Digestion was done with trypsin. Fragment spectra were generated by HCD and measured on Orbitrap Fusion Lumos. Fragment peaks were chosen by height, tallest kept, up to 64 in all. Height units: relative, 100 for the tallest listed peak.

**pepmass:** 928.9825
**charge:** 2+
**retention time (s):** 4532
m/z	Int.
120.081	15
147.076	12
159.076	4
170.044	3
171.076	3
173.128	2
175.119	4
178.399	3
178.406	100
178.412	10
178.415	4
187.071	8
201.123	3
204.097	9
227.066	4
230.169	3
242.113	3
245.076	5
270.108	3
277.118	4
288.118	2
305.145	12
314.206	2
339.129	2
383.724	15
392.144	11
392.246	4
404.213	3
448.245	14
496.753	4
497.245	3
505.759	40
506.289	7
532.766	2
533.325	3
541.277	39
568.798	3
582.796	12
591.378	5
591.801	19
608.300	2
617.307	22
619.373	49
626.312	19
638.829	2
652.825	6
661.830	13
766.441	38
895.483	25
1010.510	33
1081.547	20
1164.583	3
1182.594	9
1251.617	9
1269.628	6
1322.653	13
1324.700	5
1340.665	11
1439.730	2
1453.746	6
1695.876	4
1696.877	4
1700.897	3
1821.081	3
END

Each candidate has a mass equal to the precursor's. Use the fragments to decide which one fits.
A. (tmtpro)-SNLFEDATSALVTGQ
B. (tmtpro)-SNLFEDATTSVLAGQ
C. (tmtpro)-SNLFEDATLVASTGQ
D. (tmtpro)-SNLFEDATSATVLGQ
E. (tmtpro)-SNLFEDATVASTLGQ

Best fit: A
Matched b and y fragment ions: 15 for A, 10 for B, 11 for C, 12 for D and 11 for E.

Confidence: secure, 99%
Peak labels: Imm-F = 120.08; y1 = 147.08; internal SA = 159.08; internal VT-CO = 173.13; y2-NH3 = 187.07; internal VT = 201.12; y2 = 204.10; internal ED-H2O = 227.07; internal ED = 245.08; internal FE = 277.12; y3-NH3 = 288.12; y3 = 305.15; internal LVT = 314.21; internal FED = 392.14; b1 = 392.25; y4 = 404.21; b2 = 506.29; a3 = 591.38; b3 = 619.37; b4 = 766.44; b5 = 895.48; b6 = 1010.51; b7 = 1081.55; b8-H2O = 1164.58; b8 = 1182.59; b9-H2O = 1251.62; b9 = 1269.63; b10-H2O = 1322.65; b10 = 1340.67; b11 = 1453.75